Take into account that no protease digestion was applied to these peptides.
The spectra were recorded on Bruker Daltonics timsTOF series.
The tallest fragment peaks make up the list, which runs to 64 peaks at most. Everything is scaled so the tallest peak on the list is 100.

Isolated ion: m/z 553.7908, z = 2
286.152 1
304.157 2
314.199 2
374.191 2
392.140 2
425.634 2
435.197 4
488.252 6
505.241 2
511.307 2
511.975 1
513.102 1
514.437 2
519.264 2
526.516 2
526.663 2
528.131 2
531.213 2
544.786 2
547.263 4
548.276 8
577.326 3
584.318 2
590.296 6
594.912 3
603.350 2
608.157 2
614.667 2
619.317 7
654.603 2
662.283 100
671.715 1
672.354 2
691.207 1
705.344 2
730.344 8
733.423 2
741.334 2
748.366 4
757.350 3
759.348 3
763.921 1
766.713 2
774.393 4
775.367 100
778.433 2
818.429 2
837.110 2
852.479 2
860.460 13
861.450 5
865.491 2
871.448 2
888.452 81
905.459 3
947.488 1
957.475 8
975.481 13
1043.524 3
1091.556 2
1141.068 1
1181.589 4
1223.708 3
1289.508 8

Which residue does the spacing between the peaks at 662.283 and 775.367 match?
A gap of 113.084 fits leucine or isoleucine (L/I), residue mass 113.084.

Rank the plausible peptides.
1. NRFEDILSL (almost certain)

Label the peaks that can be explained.
547.263 -> b4+ | 662.283 -> b5+ +D | 775.367 -> b6+ +I | 888.452 -> b7+ +L | 975.481 -> b8+ +S | 488.252 -> b8++ | 818.429 -> y7-H2O+ | 757.350 -> b6-H2O+ | 957.475 -> b8-H2O+ | 519.264 -> a4+ | 860.460 -> a7+ | 947.488 -> a8+ | 544.786 -> prec-H2O++ | 392.140 -> int FED | 861.450 -> a7+ 13C

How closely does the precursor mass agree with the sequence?
Using the theoretical m/z of 553.7957, one obtains an error of -8.8 ppm.

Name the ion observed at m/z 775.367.
At m/z 775.367: b6+, corresponding to the first 6 residues (NRFEDI), charge 1+.

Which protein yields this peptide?
Fanconi anemia group I protein (FANCI, Q9NVI1), residues 766 to 774.

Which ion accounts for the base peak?
The m/z 775.367 peak is b6+, meaning the first 6 residues (NRFEDI), charge 1+.